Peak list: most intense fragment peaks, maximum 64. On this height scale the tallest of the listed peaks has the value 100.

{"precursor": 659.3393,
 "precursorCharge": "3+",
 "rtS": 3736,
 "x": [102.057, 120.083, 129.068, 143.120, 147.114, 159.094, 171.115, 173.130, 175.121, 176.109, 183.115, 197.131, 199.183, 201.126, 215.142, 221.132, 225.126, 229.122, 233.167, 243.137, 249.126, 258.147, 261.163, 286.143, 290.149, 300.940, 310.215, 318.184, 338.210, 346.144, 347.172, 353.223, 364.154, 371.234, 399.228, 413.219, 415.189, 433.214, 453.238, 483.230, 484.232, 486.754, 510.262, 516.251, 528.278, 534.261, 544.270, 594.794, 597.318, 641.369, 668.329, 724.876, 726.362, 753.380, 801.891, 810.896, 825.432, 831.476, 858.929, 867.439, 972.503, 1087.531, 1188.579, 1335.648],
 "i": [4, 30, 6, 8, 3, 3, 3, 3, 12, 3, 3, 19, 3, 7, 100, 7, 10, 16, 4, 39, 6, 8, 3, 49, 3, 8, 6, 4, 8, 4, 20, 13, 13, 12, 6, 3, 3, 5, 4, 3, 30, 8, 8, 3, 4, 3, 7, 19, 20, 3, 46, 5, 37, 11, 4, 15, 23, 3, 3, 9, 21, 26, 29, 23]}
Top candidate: EIIDGIFTDFVELHGDR [very high, 99%]
Elemental formula: C89H134N22O29
Matched intensity: 87%
Backbone bonds with an ion: 15 of 16
Neutral mass: 1974.996 Da
Peak assignments:
a2 215.142
internal IDG 286.143
y11²⁺ 668.329
b2 243.137
y6 726.362
y4 484.232
Imm-F 120.083
y10 1188.579
y9 1087.531
y7 825.432
y11 1335.648
y8 972.503
y5 597.318
y3 347.172
y10²⁺ 594.794
internal ID 229.122
y14²⁺ 810.896
internal FTD 364.154
y1 175.121
y13²⁺ 753.380
b2-H2O 225.126
y15²⁺ 867.439
internal GI-CO 143.120
b5-H2O 510.262
b3-H2O 338.210
y8²⁺ 486.754
y9²⁺ 544.270
internal ID-CO 201.126
internal FT-CO 221.132
internal FT 249.126
internal IIDG 399.228
y12²⁺ 724.876
internal DGIF 433.214
internal FTD-H2O 346.144
b4-H2O 453.238
internal IF-CO 233.167
y14-H2O²⁺ 801.891
a1 102.057
b5 528.278
internal GIF 318.184
y2 290.149
y7²⁺ 413.219
internal IF 261.163
internal GI 171.115
y15-NH3²⁺ 858.929

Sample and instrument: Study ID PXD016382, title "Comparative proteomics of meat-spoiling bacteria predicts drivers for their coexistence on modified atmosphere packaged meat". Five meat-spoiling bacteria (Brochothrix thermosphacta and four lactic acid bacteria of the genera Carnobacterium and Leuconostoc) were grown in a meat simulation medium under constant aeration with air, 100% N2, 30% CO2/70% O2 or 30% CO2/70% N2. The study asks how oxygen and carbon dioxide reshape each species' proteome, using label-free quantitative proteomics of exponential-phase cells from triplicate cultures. Sample conditions: material: bacterial cells; medium: meat simulation medium; time: exponential growth phase. Peptides were generated by digestion with trypsin. MS/MS on Q Exactive HF-X, fragmentation by HCD.